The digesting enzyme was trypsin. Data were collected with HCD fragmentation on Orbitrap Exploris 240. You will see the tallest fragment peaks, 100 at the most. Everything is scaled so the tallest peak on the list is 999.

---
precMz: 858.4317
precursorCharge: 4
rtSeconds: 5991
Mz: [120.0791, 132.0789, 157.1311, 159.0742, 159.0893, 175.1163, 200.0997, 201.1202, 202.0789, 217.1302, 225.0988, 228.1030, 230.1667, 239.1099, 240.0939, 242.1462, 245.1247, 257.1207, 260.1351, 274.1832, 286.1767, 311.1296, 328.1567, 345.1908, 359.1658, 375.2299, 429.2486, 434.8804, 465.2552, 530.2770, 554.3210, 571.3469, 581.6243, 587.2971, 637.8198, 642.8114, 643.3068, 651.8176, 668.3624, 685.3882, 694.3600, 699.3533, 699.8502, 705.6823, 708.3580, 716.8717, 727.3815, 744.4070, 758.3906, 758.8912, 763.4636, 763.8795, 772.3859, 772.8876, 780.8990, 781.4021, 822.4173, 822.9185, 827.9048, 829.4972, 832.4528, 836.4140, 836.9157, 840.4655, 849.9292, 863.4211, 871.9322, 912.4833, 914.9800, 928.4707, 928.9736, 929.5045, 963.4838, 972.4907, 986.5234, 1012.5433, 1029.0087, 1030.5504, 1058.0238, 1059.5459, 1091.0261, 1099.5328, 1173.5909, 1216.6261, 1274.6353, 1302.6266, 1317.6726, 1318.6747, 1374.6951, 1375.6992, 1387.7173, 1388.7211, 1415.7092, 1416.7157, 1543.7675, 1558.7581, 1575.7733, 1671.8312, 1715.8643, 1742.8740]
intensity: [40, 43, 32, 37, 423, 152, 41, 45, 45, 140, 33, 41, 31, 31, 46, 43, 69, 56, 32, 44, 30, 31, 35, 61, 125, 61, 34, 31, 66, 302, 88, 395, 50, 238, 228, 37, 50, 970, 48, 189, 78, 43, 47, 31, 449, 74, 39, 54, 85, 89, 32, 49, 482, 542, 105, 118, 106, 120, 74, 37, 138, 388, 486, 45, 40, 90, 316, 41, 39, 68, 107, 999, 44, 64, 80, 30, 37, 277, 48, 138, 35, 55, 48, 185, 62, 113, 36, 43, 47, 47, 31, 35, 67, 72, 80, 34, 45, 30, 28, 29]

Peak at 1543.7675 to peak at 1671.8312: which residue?
They sit 128.0637 apart, and that matches glutamine (Q) (residue mass 128.0586).

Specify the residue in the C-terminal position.
The residue is arginine (R).

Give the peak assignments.
175.1163 (y1), 274.1832 (y2), 375.2299 (y3), 571.3469 (y5), 286.1767 (y5²⁺), 685.3882 (y6), 832.4528 (y7), 929.5045 (y8), 465.2552 (y8²⁺), 1030.5504 (y9), 1216.6261 (y10), 1317.6726 (y11), 1374.6951 (y12), 1575.7733 (y14), 345.1908 (b1), 744.4070 (b5), 429.2486 (b6²⁺), 1059.5459 (b8), 530.2770 (b8²⁺), 1173.5909 (b9), 587.2971 (b9²⁺), 1302.6266 (b10), 651.8176 (b10²⁺), 1415.7092 (b11), 708.3580 (b11²⁺), 1543.7675 (b12), 772.3859 (b12²⁺), 1671.8312 (b13), 836.4140 (b13²⁺), 871.9322 (b14²⁺), 928.4707 (b15²⁺), 1029.0087 (b17²⁺), 554.3210 (y5-NH3), 668.3624 (y6-NH3), 912.4833 (y8-NH3), 1012.5433 (y9-H2O), 242.1462 (b2-H2O²⁺), 727.3815 (b5-NH3), 840.4655 (b6-NH3), 642.8114 (b10-H2O²⁺), 643.3068 (b10-NH3²⁺), 699.3533 (b11-H2O²⁺), 699.8502 (b11-NH3²⁺), 763.8795 (b12-NH3²⁺), 827.9048 (b13-NH3²⁺), 863.4211 (b14-NH3²⁺), 963.4838 (b16-NH3²⁺), 1099.5328 (b19-NH3²⁺), 1274.6353 (a10), 1387.7173 (a11), 159.0742 (int GT), 200.0997 (int QA), 201.1202 (int IS), 202.0789 (int SN), 217.1302 (int PF-CO), 245.1247 (int PF), 257.1207 (int QQ), 328.1567 (int QQA), 359.1658 (int PFN), 120.0791 (imm(F)), 159.0893 (imm(W)), 230.1667 (intact tag), 772.8876 (b12²⁺ iso1), 836.9157 (b13²⁺ iso1), 928.9736 (b15²⁺ iso1), 1318.6747 (y11 iso1), 1375.6992 (y12 iso1), 1388.7211 (a11 iso1), 1416.7157 (b11 iso1)

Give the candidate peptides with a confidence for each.
* (tmt)-DRSGVISDNELQQALSNGTWTPFNPVTVR - 0.99

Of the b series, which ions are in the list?
b1, b5, b6, b8, b9, b10, b11, b12, b13, b14, b15 and b17.

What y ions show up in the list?
y1, y2, y3, y5, y6, y7, y8, y9, y10, y11, y12 and y14.

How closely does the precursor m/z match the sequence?
The m/z calculates to 858.4443, so the error is -14.6 ppm.

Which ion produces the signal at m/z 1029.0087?
It is b17²⁺ at m/z 1029.0087: the first 17 residues (DRSGVISDNELQQALSN), charge 2+.